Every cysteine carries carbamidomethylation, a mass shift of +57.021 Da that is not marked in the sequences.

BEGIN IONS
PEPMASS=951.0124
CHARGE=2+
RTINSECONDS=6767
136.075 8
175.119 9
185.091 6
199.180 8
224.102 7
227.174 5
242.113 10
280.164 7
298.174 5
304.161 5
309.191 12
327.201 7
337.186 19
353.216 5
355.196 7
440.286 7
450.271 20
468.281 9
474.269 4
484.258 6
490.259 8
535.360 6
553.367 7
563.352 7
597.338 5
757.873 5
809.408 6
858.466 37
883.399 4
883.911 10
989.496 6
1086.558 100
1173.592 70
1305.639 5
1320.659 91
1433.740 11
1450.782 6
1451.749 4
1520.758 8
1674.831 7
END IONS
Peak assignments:
175.119: y1
304.161: y2
490.259: y4
858.466: y8
989.496: y9
1086.558: y10
1173.592: y11
1320.659: y12
1433.740: y13
1520.758: y14
809.408: y15²⁺
1674.831: y16
227.174: b2
468.281: b5
450.271: b5-H2O
563.352: b6-H2O
199.180: a2
440.286: a5
185.091: int(PS)
224.102: int(GPS-H2O)
242.113: int(GPS)
280.164: int(PSI-H2O)
298.174: int(PSI)
355.196: int(LGPS)
Peptide matches: {"ILGPSIFSPMPGTISVER": "confident, 99%"}
Monoisotopic mass: 1900.0128 Da | Mass error: -1.4 ppm | Bonds covered: 12 of 17 | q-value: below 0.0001 | Taxon: Bacillus atrophaeus | Stretches of unproven order: P11-I14, S15-V16

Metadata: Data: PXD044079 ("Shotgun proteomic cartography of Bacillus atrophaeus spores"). The biological source of the sample is Bacillus atrophaeus ATCC 9372. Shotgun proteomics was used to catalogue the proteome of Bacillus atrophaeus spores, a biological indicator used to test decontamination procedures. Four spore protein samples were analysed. The protease here was trypsin. Analysis was carried out on Q Exactive HF.